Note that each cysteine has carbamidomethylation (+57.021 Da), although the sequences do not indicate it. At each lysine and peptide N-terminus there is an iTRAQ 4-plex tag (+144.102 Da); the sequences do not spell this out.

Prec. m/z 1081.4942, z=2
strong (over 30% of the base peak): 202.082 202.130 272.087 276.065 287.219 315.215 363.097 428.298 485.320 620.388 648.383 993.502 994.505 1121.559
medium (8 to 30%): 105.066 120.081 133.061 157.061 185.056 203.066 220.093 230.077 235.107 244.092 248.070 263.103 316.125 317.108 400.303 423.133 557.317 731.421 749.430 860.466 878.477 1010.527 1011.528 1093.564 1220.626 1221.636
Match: GILGYTEDQVVSCDFNSN (confidence 0.99)
Formula: C89[13C]3H140N23[15N]O34S; Calculated mass: 2160.9755 Da; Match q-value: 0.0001; Cleavage: one end was not made by the enzyme; Order not fixed by the main ion series: V11-N16
Labelled peaks:
120.081  imm F
133.061  y1
202.082  y2-H2O
202.130  b1
203.066  y2-NH3
220.093  y2
235.107  int. DF-CO
244.092  int. DQ
248.070  int. SC
263.103  int. DF
276.065  int. CD
287.219  a2
315.215  b2
316.125  y3-H2O
317.108  y3-NH3
363.097  int. SCD
400.303  a3
423.133  int. CDF
428.298  b3
485.320  b4
620.388  a5
648.383  b5
731.421  b6-H2O
749.430  b6
860.466  b7-H2O
878.477  b7
993.502  b8
994.505  b8 isotope
1093.564  a9
1121.559  b9
1220.626  b10
1221.636  b10 isotope

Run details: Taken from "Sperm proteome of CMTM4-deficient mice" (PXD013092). The sample was sourced from Mus musculus. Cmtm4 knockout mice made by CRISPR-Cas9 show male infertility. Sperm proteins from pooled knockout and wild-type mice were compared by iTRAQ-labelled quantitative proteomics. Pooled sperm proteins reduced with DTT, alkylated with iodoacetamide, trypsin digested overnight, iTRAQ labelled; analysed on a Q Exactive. The sample was digested using trypsin. Acquired on Q Exactive.